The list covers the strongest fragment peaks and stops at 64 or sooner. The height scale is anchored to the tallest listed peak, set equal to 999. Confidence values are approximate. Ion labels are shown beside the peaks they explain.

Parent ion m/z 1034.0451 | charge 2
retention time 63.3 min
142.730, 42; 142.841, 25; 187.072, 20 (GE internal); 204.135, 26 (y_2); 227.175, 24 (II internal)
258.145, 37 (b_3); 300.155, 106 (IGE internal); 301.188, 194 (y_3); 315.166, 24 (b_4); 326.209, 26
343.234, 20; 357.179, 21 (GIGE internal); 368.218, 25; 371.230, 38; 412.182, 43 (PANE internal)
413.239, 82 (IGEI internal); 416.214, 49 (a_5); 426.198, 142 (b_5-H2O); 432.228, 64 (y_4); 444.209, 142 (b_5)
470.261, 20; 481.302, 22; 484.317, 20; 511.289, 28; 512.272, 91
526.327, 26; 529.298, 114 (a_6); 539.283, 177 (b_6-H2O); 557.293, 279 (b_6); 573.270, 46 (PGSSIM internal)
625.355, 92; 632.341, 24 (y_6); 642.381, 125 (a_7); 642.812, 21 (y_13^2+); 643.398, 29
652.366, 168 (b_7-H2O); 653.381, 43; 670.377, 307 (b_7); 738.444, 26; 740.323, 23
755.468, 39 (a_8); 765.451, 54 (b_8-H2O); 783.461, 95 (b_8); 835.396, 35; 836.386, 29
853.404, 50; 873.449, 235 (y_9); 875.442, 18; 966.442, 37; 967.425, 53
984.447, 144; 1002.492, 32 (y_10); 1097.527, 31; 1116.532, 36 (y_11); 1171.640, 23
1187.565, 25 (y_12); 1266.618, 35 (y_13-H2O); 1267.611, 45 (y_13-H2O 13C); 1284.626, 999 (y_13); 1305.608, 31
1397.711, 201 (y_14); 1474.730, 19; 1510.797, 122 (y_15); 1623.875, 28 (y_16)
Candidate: SGIGEIIIPANEPGSSIMPGK
Estimated confidence: 0.99
Monoisotopic mass: 2066.0718 Da
Backbone bonds with an ion: 14 of 20
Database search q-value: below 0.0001
Measured neutral mass: 2066.076 Da

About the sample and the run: Source species: Maribacter sp. MAR_2009_72. Sample details: strain: MAR_2009_72 (DSM 29384); material: cells; medium: HaHa_100V with 0.3 g/L casamino acids; treatment: galactose; dose: 2 g/L; time: harvest at OD600 0.25. enzyme=trypsin. Instrument: Q Exactive HF, HCD.